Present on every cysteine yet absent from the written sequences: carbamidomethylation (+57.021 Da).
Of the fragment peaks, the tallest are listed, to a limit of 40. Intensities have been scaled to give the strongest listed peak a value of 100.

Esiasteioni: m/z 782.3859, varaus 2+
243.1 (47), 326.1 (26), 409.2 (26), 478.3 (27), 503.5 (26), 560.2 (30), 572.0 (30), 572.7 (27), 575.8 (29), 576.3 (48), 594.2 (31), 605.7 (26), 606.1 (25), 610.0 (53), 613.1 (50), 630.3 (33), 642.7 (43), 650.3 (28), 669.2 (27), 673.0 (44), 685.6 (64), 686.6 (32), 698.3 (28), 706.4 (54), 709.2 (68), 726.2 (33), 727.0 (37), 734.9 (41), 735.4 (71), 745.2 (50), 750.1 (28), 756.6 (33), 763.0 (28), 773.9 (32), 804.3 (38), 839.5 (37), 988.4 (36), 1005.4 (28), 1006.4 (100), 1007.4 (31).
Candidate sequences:
1) IETTNPSINGNFEK | 90%
Modified residues: none; Mass error: -0.3 ppm; Backbone bonds with an ion: 4 of 13; Protein match: TPR repeat (Tery_1403, Q115X2); Observed mass: 1562.757 Da
Peak identities:
mz,ion
243.1,b2
326.1,b3-H2O
503.5,y9²⁺
560.2,y10²⁺
594.2,y5
1005.4,y9

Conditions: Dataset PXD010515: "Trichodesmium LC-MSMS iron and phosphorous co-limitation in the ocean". Sample from Trichodesmium erythraeum IMS101. The sample: strain: IMS101. The digest was prepared with trypsin. Acquisition was done on Orbitrap Fusion. Fragment m/z values are accurate only to about 0.5.